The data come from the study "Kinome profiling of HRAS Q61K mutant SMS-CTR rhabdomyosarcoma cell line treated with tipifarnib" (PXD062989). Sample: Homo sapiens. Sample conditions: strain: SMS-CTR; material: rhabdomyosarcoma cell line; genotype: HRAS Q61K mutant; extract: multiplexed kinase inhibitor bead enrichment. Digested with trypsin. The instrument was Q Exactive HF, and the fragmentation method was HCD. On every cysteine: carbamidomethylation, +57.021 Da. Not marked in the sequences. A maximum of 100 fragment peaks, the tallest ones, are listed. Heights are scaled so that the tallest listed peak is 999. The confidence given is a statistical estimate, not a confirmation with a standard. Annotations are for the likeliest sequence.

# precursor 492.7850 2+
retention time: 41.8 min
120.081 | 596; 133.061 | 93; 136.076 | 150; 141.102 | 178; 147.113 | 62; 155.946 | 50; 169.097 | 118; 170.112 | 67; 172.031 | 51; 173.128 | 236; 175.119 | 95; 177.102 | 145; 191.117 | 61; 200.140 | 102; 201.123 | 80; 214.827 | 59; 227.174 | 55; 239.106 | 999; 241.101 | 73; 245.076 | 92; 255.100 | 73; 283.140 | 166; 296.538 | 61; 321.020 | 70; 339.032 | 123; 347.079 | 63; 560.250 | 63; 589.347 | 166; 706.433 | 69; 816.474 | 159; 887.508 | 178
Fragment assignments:
y1 175.119
y5 589.347
y7 816.474
y8 887.508
b2 169.097
b3 283.140
a2 141.102
immonium F 120.081
Potential peptides:
1. PANIFLGPR | secure
Elemental formula: C46H73N13O11
Calculated monoisotopic mass: 983.5553 Da
Precursor mass error: +0.2 ppm
Backbone bonds with an ion: 5 of 8
Protein match: Membrane-associated tyrosine- and threonine-specific cdc2-inhibitory kinase (PKMYT1, Q99640)
Residues the ladder does not order: F5-P8